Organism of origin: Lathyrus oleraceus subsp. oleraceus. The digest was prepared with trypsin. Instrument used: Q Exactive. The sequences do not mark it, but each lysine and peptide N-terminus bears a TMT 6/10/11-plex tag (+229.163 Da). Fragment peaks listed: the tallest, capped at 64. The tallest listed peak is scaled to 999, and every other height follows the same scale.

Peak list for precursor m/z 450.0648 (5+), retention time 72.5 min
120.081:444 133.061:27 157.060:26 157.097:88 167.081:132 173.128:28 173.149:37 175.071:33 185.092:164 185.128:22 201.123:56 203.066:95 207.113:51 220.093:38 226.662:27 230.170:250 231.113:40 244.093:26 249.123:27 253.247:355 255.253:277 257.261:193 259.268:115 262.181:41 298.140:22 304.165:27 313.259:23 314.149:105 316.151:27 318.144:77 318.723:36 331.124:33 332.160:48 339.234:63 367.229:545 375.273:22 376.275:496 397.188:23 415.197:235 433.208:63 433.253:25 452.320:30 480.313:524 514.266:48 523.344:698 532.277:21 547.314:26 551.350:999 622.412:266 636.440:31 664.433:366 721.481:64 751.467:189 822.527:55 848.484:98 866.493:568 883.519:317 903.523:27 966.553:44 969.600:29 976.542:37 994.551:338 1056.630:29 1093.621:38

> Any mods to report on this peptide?
None to report.

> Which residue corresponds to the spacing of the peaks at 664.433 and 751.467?
Spacing 87.034 -> serine (S), residue mass 87.032.

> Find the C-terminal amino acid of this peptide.
Lysine (K).

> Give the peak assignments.
| m/z | ion |
|---|---|
| 120.08 | imm F |
| 157.10 | internal PS-CO |
| 167.08 | internal PS-H2O |
| 173.13 | internal LS-CO |
| 175.07 | internal SD-CO |
| 185.09 | internal PS |
| 185.13 | internal LA |
| 201.12 | internal LS |
| 203.07 | internal SD |
| 230.17 | tag ion |
| 231.11 | internal FT-H2O |
| 244.09 | internal DQ |
| 249.12 | internal FT |
| 298.14 | internal LSD-H2O |
| 314.15 | internal PSF-H2O |
| 316.15 | internal LSD |
| 331.12 | internal SDQ |
| 332.16 | internal PSF |
| 339.23 | a1 |
| 367.23 | b1 |
| 376.28 | y1 |
| 433.21 | internal PSFT |
| 452.32 | a2 |
| 480.31 | b2 |
| 523.34 | y2 |
| 532.28 | internal PSFTV |
| 547.31 | b8++ |
| 551.35 | b3 |
| 622.41 | y3 |
| 636.44 | a4 |
| 664.43 | b4 |
| 721.48 | y4 |
| 751.47 | b5 |
| 822.53 | y5 |
| 848.48 | y13++ |
| 866.49 | b6 |
| 966.55 | a7 |
| 969.60 | y6 |
| 976.54 | b7-H2O |
| 994.55 | b7 |
| 1056.63 | y7 |
| 1093.62 | b8 |

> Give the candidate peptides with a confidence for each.
HLALSDQVPSFTVVFK
Assignment confidence: firm, 99%

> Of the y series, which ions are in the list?
y1, y2, y3, y4, y5, y6, y7 and y13.

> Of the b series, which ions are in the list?
b1, b2, b3, b4, b5, b6, b7 and b8.